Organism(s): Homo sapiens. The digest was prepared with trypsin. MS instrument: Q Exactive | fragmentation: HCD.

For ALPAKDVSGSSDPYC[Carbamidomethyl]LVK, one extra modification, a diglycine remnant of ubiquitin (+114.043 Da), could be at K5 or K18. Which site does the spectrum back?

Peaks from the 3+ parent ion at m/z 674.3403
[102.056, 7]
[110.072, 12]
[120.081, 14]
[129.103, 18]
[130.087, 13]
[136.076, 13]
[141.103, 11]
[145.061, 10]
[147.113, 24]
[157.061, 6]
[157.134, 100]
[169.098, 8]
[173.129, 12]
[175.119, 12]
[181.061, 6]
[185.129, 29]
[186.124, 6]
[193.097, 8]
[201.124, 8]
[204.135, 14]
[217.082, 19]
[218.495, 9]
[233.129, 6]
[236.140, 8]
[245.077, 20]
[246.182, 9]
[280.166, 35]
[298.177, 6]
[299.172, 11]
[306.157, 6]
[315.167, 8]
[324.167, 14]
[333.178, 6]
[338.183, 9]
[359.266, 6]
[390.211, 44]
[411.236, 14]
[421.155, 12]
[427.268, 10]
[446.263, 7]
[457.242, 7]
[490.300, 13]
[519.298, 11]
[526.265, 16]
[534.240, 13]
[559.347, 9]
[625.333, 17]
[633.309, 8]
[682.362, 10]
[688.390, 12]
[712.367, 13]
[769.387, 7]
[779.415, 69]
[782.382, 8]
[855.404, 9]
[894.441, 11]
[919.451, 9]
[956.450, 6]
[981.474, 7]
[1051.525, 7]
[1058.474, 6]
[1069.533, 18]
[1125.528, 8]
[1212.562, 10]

y1 at 147.113, y6++ at 390.211 and y6 at 779.415: consistent with K5, not with K18. With the modification at K5, the peptide reads ALPAK[GG]DVSGSSDPYC[Carbamidomethyl]LVK.

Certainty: 99%
Assigned peaks:
- 129.10: y1-H2O
- 130.09: y1-NH3
- 136.08: Imm-Y
- 141.10: internal PA-CO
- 145.06: internal SG
- 147.11: y1
- 157.13: a2
- 169.10: internal PA
- 185.13: b2
- 246.18: y2
- 359.27: y3
- 390.21: y6++
- 411.24: internal PAK[GG]
- 421.16: internal PYC[Carbamidomethyl]
- 457.24: internal K[GG]DV
- 519.30: y4
- 526.27: internal PAK[GG]D
- 534.24: internal PYC[Carbamidomethyl]L
- 625.33: internal PAK[GG]DV
- 633.31: internal PYC[Carbamidomethyl]LV
- 682.36: y5
- 712.37: internal PAK[GG]DVS
- 779.42: y6
- 894.44: y7
- 981.47: y8
- 1125.53: y10
- 1212.56: y11